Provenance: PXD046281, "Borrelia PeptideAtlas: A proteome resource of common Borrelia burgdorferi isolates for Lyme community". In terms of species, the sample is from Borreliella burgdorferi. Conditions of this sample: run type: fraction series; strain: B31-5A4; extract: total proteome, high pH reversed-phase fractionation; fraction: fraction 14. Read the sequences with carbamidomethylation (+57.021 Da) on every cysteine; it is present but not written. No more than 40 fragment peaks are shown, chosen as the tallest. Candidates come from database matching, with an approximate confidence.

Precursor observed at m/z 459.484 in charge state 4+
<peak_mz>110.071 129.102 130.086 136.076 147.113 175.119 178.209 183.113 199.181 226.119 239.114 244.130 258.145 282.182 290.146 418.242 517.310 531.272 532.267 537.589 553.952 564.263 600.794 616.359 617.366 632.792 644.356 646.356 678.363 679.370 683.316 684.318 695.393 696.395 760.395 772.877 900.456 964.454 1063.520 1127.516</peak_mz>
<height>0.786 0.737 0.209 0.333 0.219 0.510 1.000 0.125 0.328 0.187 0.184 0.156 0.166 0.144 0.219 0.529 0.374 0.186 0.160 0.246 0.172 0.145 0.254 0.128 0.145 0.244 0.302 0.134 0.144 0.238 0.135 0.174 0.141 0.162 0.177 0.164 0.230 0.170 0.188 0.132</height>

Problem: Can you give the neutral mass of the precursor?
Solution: Evaluating 4 × (m/z − 1.00728) gives 1833.907 Da.

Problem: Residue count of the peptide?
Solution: 15 amino acid residues.

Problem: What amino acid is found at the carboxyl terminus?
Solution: Residue: arginine (R).

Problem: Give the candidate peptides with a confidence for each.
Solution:
1. ILDKTHYGM[Oxidation]NEVKDR [99%]

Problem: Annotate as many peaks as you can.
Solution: 175.119 (y1), 290.146 (y2), 418.242 (y3), 517.310 (y4), 646.356 (y5), 760.395 (y6), 964.454 (y8), 1127.516 (y9), 564.263 (y9++), 632.792 (y10++), 683.316 (y11++), 900.456 (y8-CH4SO), 1063.520 (y9-CH4SO), 532.267 (y9-CH4SO++), 600.794 (y10-CH4SO++), 199.181 (a2), 239.114 (int(TH)), 244.130 (int(DK)), 110.071 (imm(H)), 136.076 (imm(Y))